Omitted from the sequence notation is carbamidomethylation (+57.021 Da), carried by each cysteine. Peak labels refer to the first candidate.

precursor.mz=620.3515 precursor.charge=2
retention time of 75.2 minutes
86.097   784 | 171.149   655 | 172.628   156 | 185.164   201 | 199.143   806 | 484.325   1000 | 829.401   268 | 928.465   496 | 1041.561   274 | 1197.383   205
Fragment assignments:
484.33 → y4+
829.40 → y7+
928.47 → y8+
1041.56 → y9+
199.14 → b2+
171.15 → a2+
86.10 → Imm-L/I
Proposed peptides: {"VVIVDDDPLVR": "90%"}
Modifications: none | Elemental formula: C55H94N14O18 | Monoisotopic mass: 1238.6871 Da | Precursor error: +1.1 ppm | Explained intensity: 88% | Cleavages seen: 4 of 10 | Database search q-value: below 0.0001 | Observed mass: 1238.688 Da

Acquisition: Material from Microbacterium sp. was analysed. The sample: strain: Viu2A. The proteins underwent trypsin digestion. Instrument | Q Exactive HF.